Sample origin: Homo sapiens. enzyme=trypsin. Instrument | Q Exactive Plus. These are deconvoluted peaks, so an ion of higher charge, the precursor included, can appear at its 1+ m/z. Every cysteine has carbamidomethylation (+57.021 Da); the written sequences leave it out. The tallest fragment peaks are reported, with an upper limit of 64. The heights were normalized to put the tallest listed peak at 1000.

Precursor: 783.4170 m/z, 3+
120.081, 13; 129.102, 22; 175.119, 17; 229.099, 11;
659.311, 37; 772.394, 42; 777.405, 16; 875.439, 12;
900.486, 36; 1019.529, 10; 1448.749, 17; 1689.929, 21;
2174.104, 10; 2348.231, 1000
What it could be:
  FRGPFTDVVTTNLKLGNPTDR, highly likely
PTMs: none | Explained intensity: 96% | Bond coverage: 5 of 20 | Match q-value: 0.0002 | From protein: Vesicle-associated membrane protein-associated protein B/C (VAPB, O95292) | Residues: 18-38 | Residues whose order the peaks leave open: F1-V9, T10-L13, G16-D20
Marked peaks: 175.12 y1 | 659.31 y6 | 772.39 y7 | 900.49 y8 | 1019.53 b9 | 1448.75 b13 | 1689.93 b15 | 2174.10 b20 | 777.41 precursor-H2O(3+) | 2348.23 precursor | 120.08 imm F